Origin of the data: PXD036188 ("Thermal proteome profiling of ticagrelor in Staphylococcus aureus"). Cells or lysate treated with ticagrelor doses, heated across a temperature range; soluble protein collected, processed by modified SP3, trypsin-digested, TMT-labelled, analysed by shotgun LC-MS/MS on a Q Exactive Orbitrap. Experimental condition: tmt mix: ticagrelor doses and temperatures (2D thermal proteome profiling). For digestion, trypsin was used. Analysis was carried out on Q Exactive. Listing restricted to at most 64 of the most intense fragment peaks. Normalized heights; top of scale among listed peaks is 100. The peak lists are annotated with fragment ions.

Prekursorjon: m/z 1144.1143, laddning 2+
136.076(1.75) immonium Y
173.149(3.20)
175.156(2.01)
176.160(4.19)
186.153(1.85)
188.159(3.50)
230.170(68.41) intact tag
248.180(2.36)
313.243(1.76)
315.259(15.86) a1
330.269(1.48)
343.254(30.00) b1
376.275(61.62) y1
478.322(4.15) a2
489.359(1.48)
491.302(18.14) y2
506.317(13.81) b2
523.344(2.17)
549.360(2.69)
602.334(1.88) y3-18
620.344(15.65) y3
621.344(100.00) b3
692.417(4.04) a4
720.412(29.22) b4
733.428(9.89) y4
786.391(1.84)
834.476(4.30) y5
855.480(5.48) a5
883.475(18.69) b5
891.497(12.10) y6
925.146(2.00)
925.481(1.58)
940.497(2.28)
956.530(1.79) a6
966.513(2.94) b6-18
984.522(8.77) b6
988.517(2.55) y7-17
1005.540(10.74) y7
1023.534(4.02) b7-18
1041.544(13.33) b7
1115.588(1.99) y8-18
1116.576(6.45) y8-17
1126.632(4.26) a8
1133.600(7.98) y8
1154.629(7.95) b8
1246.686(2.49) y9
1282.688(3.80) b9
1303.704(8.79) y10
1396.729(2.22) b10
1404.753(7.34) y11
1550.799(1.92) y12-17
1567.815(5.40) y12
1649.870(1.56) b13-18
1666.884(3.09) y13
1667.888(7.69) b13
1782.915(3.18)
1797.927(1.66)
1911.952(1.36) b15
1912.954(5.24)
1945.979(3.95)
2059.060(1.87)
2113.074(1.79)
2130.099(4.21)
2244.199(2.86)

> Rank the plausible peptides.
(tmt)-LYDVYTGIQNGTLEDK(tmt) 99%

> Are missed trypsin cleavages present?
It has none.

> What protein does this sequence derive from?
Probable branched-chain-amino-acid aminotransferase (ilvE, P63512), residues 333 to 348.